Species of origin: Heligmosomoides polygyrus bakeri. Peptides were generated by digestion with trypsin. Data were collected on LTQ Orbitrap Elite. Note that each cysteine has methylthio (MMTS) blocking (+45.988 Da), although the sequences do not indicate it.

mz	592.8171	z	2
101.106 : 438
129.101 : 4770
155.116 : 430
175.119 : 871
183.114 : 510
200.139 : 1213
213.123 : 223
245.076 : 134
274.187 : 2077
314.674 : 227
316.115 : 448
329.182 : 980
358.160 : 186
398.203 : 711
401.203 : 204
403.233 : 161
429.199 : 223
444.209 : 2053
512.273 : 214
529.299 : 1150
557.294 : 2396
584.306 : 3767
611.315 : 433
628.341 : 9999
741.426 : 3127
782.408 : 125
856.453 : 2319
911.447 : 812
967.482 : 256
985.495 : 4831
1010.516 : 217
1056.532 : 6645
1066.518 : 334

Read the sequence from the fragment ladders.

The neutral mass is 1183.620 Da for the 2+ precursor at m/z 592.8171.

y ladder (C-terminus first), start = water + proton (19.018):
y1 175.119: +156.101 = R
y2 274.187: +99.068 = V
y3 403.233: +129.046 = E
y5 628.341: +225.108 = tentatively P + Q, order unknown
y6 741.426: +113.085 = L/I
y7 856.453: +115.027 = D
y8 985.495: +129.042 = E
y9 1056.532: +71.037 = A
The whole peptide (MH+) lies 128.09 above the last y ion, matching K

b series (read from the N-terminus; start 1.007, a proton):
b2 200.139: +199.132 = tentatively A + K, order unknown
b3 329.182: +129.043 = E
b4 444.209: +115.027 = D
b5 557.294: +113.085 = L/I
b7 782.408: +225.114 = tentatively P + Q, order unknown
b8 911.447: +129.039 = E
b9 1010.516: +99.069 = V
Difference between MH+ less water and the last b ion: 156.10 = R

Reading, N- to C-terminus: KAEDL[gap 225.114]EVR (unresolved stretches are given as masses). L = Leu or Ile.

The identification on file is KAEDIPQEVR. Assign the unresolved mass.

Gap 225.114 -> PQ (225.111)
Total: 1183.620 Da calculated, 1183.620 Da from the precursor.

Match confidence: 99%
Assigned peaks:
| m/z | ion |
|---|---|
| 101.106 | a1 |
| 175.119 | y1 |
| 183.114 | b2-NH3 |
| 200.139 | b2 |
| 245.076 | ED internal |
| 274.187 | y2 |
| 314.674 | y5++ |
| 316.115 | AED internal |
| 329.182 | b3 |
| 358.160 | EDI internal |
| 403.233 | y3 |
| 429.199 | AEDI internal |
| 444.209 | b4 |
| 529.299 | a5 |
| 557.294 | b5 |
| 584.306 | precursor-NH3++ |
| 611.315 | y5-NH3 |
| 628.341 | y5 |
| 741.426 | y6 |
| 782.408 | b7 |
| 856.453 | y7 |
| 911.447 | b8 |
| 967.482 | y8-H2O |
| 985.495 | y8 |
| 1010.516 | b9 |
| 1056.532 | y9 |